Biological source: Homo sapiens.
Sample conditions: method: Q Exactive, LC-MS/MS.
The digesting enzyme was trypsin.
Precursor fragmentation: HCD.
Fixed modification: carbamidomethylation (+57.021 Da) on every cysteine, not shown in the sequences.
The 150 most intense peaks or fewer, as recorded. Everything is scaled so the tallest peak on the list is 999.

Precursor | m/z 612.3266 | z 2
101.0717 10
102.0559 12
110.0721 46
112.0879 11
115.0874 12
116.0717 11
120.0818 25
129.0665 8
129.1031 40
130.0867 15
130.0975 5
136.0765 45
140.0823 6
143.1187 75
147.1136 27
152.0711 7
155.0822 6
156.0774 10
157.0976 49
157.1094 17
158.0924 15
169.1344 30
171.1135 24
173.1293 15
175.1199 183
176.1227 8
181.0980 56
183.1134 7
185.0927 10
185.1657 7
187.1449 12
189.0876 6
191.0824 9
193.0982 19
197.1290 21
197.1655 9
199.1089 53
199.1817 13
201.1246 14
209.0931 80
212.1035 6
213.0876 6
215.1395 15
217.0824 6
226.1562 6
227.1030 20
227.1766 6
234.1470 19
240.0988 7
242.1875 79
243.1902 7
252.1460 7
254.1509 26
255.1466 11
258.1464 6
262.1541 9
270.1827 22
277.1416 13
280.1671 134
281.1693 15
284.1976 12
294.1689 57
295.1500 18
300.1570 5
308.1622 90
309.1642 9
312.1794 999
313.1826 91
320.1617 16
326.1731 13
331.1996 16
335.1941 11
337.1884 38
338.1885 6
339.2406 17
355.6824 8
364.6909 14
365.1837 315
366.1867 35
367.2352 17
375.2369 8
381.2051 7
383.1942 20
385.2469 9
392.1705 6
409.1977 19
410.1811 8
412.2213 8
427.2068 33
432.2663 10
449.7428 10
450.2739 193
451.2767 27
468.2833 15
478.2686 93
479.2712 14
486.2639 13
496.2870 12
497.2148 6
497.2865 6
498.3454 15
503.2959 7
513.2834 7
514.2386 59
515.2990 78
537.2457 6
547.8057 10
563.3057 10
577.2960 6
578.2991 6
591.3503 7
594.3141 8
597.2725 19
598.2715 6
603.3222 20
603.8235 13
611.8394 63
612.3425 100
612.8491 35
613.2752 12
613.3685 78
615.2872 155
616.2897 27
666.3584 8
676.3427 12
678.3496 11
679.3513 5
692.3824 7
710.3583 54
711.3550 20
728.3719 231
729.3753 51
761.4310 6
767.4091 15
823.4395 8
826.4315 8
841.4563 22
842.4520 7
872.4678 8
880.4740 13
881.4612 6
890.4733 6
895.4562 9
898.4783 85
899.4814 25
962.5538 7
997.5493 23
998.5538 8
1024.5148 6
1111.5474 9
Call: EPVGILTSN[Deamidated]HR
Match probability: 99%
Runners-up: none in contention
PTMs: deamidation on N9
Source protein: Carnitine O-acetyltransferase (CRAT, P43155)
Peaks accounted for: [(312.18, "y2"), (365.18, "b4-18"), (728.37, "y6"), (175.12, "y1"), (615.29, "y5"), (478.27, "b5-18"), (313.18, "y2 M+1"), (308.16, "b3-18"), (898.48, "y8"), (209.09, "b2-18"), (143.12, "int. GI-28"), (514.24, "y4"), (294.17, "y2-18"), (710.36, "y6-18"), (199.11, "a2"), (729.38, "y6 M+1"), (157.10, "int. VG"), (110.07, "H immonium"), (129.10, "int. VG-28"), (366.19, "b4-18 M+1"), (427.21, "y3"), (169.13, "int. PV-28"), (616.29, "y5 M+1"), (254.15, "int. PVG"), (899.48, "y8 M+1"), (171.11, "int. GI"), (997.55, "y9"), (270.18, "int. VGI"), (841.46, "y7"), (197.13, "int. PV"), (603.32, "prec-18(2+)"), (383.19, "b4"), (711.36, "y6-18 M+1"), (227.10, "b2"), (597.27, "y5-18"), (409.20, "y3-18"), (295.15, "y2-17"), (367.24, "int. PVGI"), (157.11, "y1-18"), (158.09, "y1-17"), (215.14, "int. LT"), (364.69, "y6(2+)"), (479.27, "b5-18 M+1"), (880.47, "y8-18"), (199.18, "int. IL-28"), (326.17, "b3"), (603.82, "prec-18(2+) M+1"), (284.20, "int. GIL"), (102.06, "a1"), (187.14, "int. LT-28"), (112.09, "R-17 immonium"), (547.81, "y10(2+)"), (449.74, "y8(2+)"), (309.16, "b3-18 M+1"), (385.25, "int. GILT"), (176.12, "y1 M+1"), (823.44, "y7-18"), (355.68, "y6-18(2+)"), (998.55, "y9 M+1"), (410.18, "y3-17"), (842.45, "y7 M+1"), (591.35, "b6-18"), (598.27, "y5-18 M+1"), (189.09, "int. TS"), (227.18, "int. IL"), (497.21, "y4-17")]